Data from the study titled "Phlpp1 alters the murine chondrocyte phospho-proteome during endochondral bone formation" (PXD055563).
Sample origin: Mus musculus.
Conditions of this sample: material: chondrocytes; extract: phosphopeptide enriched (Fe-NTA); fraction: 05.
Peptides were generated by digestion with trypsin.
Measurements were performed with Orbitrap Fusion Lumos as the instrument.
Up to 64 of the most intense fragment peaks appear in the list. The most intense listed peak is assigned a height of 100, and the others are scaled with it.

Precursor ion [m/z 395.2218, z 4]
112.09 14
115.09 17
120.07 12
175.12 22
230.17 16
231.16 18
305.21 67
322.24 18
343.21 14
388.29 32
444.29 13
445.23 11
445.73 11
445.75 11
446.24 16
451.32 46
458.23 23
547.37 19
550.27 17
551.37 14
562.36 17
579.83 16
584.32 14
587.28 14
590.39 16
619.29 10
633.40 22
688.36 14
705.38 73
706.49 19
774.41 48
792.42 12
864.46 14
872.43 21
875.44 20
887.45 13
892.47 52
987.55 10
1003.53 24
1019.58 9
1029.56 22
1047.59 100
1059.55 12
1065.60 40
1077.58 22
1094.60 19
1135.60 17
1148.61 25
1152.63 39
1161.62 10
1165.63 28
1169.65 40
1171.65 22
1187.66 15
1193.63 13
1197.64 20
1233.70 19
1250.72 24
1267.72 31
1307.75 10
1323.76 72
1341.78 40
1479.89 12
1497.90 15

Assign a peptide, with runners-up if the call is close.
#1 (+304.21)-REDS(+79.97)VRK(+304.21) | 98%

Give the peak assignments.
immonium R-NH3 112.09
b1 2+ 231.16
cleaved tag 305.21
y1 451.32
a2 562.36
y2-NH3 590.39
b3-NH3 688.36
b3 705.38
y3 706.49
b4-H3PO4 774.41
y6-H3PO4 1019.58
b6-H3PO4 1029.56